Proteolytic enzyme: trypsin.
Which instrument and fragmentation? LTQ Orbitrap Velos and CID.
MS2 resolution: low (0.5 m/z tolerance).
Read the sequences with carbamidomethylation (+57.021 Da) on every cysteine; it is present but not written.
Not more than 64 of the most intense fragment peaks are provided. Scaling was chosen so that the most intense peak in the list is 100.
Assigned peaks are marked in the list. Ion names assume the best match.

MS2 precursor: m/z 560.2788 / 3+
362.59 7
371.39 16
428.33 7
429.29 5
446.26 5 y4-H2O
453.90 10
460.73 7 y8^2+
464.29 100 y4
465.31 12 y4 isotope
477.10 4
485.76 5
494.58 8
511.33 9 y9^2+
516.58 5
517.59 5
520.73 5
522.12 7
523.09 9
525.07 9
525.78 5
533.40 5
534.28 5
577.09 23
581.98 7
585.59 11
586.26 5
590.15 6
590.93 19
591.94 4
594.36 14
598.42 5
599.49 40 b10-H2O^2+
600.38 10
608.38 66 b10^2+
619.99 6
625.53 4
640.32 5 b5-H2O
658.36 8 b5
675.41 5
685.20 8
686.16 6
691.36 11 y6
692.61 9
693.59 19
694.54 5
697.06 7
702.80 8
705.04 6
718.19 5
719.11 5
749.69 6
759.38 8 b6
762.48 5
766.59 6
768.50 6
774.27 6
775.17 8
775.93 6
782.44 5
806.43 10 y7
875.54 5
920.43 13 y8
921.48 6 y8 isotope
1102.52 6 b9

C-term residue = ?
Lysine (K)

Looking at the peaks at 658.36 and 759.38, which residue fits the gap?
That is a gap of 101.02, so it matches threonine (T) (residue mass 101.05).

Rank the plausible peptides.
KNWQTTNDNIPYGK
Conf.: 99%

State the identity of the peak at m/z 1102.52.
The peak at m/z 1102.52 comes from b9, that is, the first 9 residues (KNWQTTNDN), charge 1+.

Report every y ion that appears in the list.
y4, y6, y7, y8 and y9.

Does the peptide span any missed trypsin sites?
The missed-cleavage count is 1, with no cut after K1.